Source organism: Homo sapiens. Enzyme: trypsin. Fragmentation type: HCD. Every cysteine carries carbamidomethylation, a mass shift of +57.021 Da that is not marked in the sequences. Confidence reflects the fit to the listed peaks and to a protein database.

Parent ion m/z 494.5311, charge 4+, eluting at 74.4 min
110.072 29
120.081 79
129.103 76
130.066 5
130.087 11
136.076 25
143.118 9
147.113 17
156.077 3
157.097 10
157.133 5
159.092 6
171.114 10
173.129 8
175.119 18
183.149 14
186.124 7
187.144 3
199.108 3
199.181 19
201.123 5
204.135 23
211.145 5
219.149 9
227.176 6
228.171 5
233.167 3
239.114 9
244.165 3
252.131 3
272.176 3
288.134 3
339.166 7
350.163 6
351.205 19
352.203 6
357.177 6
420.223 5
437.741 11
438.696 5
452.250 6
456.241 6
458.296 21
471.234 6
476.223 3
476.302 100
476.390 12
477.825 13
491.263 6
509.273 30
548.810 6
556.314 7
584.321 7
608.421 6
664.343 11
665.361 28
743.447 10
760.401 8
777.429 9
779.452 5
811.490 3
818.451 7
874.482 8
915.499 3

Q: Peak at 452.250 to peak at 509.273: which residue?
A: The spacing of 57.023 matches glycine (G), whose residue mass is 57.021.

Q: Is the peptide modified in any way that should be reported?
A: The answer is no.

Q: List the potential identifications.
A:
1) VKIGHYILGDTLGVGTFGK, secure

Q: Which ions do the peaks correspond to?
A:
- 120.081: immonium F
- 129.103: y1-H2O
- 509.273: y5
- 110.072: immonium H
- 665.361: y7
- 136.076: immonium Y
- 204.135: y2
- 351.205: y3
- 147.113: y1
- 437.741: y17++++
- 130.087: y1-NH3
- 874.482: y17++
- 186.124: y2-H2O
- 491.263: y5-H2O
- 471.234: IGHY internal
- 548.810: b10++
- 452.250: y4
- 211.145: b2-NH3
- 228.171: b2
- 811.490: b7